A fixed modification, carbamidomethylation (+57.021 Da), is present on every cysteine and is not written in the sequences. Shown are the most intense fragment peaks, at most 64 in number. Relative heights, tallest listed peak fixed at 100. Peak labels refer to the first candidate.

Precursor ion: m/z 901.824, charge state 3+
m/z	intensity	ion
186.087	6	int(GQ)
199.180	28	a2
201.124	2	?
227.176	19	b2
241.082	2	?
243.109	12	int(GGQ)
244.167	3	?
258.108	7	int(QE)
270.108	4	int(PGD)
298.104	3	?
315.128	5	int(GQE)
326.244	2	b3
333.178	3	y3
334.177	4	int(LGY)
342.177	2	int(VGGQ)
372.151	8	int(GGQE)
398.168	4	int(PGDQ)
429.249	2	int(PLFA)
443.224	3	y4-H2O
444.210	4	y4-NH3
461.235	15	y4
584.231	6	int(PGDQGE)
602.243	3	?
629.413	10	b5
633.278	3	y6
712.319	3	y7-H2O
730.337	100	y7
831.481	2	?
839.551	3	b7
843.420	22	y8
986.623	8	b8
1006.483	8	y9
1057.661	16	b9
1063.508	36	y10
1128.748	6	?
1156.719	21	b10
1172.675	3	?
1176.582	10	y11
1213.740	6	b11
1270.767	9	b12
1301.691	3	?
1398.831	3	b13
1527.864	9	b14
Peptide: IIVFRPLFAVGGQELGYLPGDQGEK
Match confidence: near certain, 99%
Modifications: none
Intensity explained: 94%
Bonds covered: 18 of 24

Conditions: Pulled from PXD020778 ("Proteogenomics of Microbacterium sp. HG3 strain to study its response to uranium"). The sample derives from Microbacterium sp. The study examines the proteome of Microbacterium sp. HG3 exposed to 10 µM uranyl nitrate compared with unexposed control cultures. Samples were taken 30 min, 4 h and 24 h after exposure, and spectra were searched against a protein database derived from the strain's complete genome. Recorded for this sample: strain: HG3. The digest was prepared with trypsin. Tandem mass spectra were obtained on Q Exactive HF.